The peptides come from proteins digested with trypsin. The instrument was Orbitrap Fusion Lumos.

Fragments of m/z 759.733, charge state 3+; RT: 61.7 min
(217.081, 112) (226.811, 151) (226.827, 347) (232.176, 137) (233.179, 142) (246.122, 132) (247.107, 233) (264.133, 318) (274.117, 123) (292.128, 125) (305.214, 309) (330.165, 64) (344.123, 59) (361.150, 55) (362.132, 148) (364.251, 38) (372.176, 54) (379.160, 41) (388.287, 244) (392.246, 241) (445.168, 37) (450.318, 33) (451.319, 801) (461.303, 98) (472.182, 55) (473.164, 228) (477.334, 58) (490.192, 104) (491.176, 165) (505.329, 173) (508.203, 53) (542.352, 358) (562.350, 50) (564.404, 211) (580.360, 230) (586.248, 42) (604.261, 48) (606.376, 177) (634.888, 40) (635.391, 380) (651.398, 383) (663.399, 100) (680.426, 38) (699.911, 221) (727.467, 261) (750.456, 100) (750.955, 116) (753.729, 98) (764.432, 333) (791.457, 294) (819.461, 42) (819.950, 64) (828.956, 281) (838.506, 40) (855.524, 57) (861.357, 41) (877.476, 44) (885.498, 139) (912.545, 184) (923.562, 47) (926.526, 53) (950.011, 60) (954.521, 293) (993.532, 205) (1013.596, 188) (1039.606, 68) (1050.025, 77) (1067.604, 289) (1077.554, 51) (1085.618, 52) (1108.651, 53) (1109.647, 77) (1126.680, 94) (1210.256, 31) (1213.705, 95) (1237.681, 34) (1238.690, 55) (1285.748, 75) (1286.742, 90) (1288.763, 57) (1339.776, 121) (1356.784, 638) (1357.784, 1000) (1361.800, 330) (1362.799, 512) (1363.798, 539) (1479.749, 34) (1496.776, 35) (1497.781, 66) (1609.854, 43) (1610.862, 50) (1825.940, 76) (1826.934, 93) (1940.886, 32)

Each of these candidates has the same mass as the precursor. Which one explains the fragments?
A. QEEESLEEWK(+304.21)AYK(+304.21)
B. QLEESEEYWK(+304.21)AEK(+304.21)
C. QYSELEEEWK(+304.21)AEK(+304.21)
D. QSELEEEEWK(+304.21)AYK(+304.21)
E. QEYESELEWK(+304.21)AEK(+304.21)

The answer is C. b and y ions with a match: 1 for A, 5 for B, 14 for C, 1 for D and 6 for E.

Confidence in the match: high
Ion assignments: a2 at 264.133, b2-H2O at 274.117, b2 at 292.128, tag ion at 305.214, int. SEL at 330.165, b3-H2O at 361.150, b3-NH3 at 362.132, int. ELE at 372.176, b3 at 379.160, int. EEW at 445.168, y1 at 451.319, b4-H2O at 490.192, b4-NH3 at 491.176, b4 at 508.203, y4++ at 542.352, y2-H2O at 562.350, y2 at 580.360, b5-NH3 at 604.261, y5++ at 635.391, y3 at 651.398, y6++ at 699.911, p-H2O+++ at 753.729, y7++ at 764.432, int. EWK(+304.21)A at 819.461, y8-H2O++ at 819.950, y8++ at 828.956, b7-H2O at 861.357, int. EEWK(+304.21) at 877.476, y9++ at 885.498, y10++ at 950.011, y11++ at 993.532